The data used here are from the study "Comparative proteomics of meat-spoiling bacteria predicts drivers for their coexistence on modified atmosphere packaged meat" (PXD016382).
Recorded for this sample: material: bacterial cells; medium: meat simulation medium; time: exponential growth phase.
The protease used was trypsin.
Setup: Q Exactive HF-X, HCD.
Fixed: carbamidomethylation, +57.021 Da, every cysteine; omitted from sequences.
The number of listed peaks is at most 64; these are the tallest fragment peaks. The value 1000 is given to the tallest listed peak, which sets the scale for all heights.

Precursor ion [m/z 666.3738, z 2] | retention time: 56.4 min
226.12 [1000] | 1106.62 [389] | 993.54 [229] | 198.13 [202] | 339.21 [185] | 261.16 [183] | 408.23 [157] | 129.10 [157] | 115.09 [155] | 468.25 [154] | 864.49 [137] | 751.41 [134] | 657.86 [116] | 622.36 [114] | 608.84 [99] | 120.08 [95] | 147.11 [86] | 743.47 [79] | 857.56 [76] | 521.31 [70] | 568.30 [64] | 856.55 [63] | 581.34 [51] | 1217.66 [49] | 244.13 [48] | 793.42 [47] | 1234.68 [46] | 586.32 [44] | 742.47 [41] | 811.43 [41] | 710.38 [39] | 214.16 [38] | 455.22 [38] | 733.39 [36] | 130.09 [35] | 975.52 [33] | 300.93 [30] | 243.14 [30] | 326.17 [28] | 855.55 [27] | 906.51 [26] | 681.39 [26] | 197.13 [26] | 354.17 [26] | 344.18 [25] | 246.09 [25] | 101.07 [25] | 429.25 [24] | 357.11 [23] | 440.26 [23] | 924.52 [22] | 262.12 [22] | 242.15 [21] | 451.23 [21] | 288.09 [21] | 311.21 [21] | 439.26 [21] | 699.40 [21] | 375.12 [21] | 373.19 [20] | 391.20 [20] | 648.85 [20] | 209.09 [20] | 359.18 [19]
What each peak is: 101.07 Imm-Q | 120.08 Imm-F | 129.10 y1-18 | 130.09 y1-17 | 147.11 y1 | 198.13 a2 | 209.09 b2-17 | 214.16 internal QI-28 | 226.12 b2 | 242.15 internal QI | 244.13 y2-17 | 261.16 y2 | 262.12 internal FN | 311.21 a3 | 326.17 internal IET-18 | 339.21 b3 | 344.18 internal IET | 391.20 y3-17 | 408.23 y3 | 440.26 a4 | 451.23 b4-17 | 468.25 b4 | 521.31 y4 | 581.34 b5 | 608.84 y10-18^2 | 622.36 y5 | 657.86 p-17^2 | 710.38 b6 | 751.41 y6 | 793.42 b7-18 | 811.43 b7 | 864.49 y7 | 906.51 b8-18 | 924.52 b8 | 975.52 y8-18 | 993.54 y8 | 1106.62 y9 | 1217.66 y10-17 | 1234.68 y10
Match: PQIEIETLFNK [99%]
PTMs: none
Chemical formula: C61H98N14O19
Precursor mass error: +14.8 ppm
Matched intensity: 81%
Bond coverage: 10 of 10
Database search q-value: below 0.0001
Measured neutral mass: 1330.733 Da
Residues the ladder does not order: none
Probably co-isolated: DGDSVIGGLLINR (2+, m/z 664.87): 288.09 b3 | 375.12 b4 | 742.47 y7 | 855.55 y8